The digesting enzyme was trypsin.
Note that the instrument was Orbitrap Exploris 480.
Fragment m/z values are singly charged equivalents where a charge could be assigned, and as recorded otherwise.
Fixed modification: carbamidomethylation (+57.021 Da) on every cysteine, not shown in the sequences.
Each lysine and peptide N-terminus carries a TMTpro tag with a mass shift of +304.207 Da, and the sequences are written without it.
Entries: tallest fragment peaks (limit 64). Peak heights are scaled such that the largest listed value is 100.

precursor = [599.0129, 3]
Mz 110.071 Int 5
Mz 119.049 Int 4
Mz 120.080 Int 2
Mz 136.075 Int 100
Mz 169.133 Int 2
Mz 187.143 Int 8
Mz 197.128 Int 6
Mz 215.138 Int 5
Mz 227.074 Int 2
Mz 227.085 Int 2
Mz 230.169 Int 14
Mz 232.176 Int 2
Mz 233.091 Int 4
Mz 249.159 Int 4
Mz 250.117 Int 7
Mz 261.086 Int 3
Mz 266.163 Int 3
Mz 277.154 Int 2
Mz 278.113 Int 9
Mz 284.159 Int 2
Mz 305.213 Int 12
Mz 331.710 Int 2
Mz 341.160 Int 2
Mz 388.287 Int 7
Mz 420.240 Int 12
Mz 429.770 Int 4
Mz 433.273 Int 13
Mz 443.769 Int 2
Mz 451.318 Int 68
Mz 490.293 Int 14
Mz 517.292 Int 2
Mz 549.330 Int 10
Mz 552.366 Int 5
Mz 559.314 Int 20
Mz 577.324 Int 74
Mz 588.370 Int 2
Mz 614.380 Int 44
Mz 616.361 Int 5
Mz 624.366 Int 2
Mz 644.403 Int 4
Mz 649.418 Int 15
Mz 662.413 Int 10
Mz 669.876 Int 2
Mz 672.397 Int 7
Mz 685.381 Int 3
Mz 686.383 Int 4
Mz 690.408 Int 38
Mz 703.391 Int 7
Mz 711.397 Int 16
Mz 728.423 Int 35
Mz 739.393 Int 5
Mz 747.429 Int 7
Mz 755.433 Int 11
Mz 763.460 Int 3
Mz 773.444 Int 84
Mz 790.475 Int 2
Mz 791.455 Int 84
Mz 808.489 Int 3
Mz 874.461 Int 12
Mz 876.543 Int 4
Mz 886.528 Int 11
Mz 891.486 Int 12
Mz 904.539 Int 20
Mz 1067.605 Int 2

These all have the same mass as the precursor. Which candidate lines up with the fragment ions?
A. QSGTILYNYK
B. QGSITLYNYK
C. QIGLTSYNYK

B. The b and y ion matches total 9 for A, 11 for B and 7 for C.

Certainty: very high, 99%
Peak labels:
136.075	Imm-Y
187.143	internal IT-CO
197.128	internal IT-H2O
215.138	internal IT
249.159	internal LY-CO
250.117	internal YN-CO
277.154	internal LY
278.113	internal YN
305.213	whole tag
433.273	b1
451.318	y1
490.293	b2
549.330	a3
559.314	b3-H2O
577.324	b3
614.380	y2
662.413	a4
672.397	b4-H2O
690.408	b4
711.397	y3-NH3
728.423	y3
763.460	a5
773.444	b5-H2O
791.455	b5
874.461	y4-NH3
876.543	a6
886.528	b6-H2O
891.486	y4
904.539	b6
1067.605	b7